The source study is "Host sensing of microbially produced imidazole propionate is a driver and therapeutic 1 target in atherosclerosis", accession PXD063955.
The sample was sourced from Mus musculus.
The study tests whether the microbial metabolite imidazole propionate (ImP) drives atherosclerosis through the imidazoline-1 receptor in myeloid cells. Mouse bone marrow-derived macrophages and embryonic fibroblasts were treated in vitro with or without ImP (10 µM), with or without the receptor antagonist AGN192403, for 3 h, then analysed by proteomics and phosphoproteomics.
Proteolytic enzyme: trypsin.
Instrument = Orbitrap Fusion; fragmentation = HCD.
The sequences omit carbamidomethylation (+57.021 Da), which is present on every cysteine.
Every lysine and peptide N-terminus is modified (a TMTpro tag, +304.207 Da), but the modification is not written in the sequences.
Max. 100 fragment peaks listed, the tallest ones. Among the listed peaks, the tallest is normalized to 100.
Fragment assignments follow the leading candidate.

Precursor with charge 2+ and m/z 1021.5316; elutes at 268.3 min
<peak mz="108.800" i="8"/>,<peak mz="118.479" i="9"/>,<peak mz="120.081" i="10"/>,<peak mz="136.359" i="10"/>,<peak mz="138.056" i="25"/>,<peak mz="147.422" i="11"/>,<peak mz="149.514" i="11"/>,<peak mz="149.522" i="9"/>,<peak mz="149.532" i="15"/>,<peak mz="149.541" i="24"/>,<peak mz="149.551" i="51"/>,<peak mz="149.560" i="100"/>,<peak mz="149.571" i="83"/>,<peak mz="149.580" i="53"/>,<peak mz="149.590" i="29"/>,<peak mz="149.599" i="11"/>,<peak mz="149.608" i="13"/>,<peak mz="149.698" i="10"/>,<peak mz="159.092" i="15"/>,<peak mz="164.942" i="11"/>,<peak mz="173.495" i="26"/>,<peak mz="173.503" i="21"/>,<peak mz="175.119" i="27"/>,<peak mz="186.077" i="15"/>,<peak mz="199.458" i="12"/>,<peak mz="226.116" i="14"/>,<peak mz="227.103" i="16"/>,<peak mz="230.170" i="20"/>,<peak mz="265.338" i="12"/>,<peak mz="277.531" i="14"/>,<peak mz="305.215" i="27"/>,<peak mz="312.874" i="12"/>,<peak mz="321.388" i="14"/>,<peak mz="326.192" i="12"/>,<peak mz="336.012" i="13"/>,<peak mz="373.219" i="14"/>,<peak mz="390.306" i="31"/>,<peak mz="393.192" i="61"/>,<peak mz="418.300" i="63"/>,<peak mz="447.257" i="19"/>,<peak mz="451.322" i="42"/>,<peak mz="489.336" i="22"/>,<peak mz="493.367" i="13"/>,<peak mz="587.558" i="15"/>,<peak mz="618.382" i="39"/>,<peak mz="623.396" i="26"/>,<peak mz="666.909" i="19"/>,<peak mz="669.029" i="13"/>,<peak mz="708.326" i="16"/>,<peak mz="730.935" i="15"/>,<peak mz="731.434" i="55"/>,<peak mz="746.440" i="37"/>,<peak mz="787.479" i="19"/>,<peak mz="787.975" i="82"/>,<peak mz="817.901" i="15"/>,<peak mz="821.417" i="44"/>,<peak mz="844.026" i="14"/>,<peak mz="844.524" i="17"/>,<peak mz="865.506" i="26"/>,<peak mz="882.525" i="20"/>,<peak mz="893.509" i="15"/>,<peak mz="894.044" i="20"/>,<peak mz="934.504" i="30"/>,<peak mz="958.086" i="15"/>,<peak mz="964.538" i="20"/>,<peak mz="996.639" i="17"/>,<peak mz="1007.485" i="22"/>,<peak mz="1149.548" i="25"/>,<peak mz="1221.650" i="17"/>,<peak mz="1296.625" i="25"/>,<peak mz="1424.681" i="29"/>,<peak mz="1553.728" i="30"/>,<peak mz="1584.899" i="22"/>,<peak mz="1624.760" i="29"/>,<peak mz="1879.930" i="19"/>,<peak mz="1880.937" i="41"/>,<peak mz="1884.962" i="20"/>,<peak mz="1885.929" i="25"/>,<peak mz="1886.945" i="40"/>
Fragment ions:
175.119  y1
393.192  y3
821.417  y7
1007.485  y9
1149.548  y11
1296.625  y12
1424.681  y13
1553.728  y14
1624.760  y15
418.300  b1
489.336  b2
618.382  b3
746.440  b4
893.509  b5
964.538  b6
1221.650  b9
390.306  a1
865.506  a5
120.081  imm(F)
305.215  tag ion
Sequence: LAEQFAAGEVLTDMSR, probability 99%
PTMs: only the fixed ones; Molecular formula: C82[13C]7H145N21[15N]2O29S; Monoisotopic mass: 2041.0475 Da; Precursor error: +0.6 ppm; Matched intensity: 31%; Cleavages seen: 10 of 15; Protein match: Serine/threonine-protein kinase VRK1 (Vrk1, Q80X41); Protein positions: 19-34; Organism: Mus musculus; Residues whose order the peaks leave open: G8-E9, V10-D13, M14-S15